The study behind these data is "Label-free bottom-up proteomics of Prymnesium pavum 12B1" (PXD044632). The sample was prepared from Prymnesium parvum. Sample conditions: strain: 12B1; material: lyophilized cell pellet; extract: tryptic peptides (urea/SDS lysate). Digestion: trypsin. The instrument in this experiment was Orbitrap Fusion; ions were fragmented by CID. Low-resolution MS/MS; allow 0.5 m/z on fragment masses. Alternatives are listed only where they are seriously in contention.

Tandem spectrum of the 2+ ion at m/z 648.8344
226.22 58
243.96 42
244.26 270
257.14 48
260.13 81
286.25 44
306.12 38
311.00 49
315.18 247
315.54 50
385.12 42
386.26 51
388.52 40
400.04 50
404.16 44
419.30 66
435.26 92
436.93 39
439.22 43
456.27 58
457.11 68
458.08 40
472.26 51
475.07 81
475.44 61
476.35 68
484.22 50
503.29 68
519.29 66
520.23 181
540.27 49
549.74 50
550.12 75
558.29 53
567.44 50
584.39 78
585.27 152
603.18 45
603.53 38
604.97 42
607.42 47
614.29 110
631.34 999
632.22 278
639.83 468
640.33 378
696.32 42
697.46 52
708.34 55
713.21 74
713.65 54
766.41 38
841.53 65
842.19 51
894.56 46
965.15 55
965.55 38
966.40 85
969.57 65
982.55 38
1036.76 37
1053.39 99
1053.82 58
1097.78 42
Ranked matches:
1. QAQQQQQAAAPK [high, 99%]
Mass error: -3.1 ppm
Share of listed intensity explained: 30%
Cleavages seen: 8 of 11
From protein: Thioredoxin domain-containing protein (AB1Y20_003364, A0AB34JDV6)
Residues: 537-548
Observed mass: 1295.654 Da
Residues the ladder does not order: Q1-Q3, P11-K12
Ion assignments: 639.83 prec-H2O²⁺; 244.26 y2; 315.18 y3; 585.27 y6; 1053.39 b10; 584.39 b5; 457.11 y5; 969.57 y9; 841.53 y8; 226.22 y2-H2O; 456.27 b4; 386.26 y4; 311.00 b3-NH3; 696.32 y7-NH3; 982.55 b9; 965.55 b9-NH3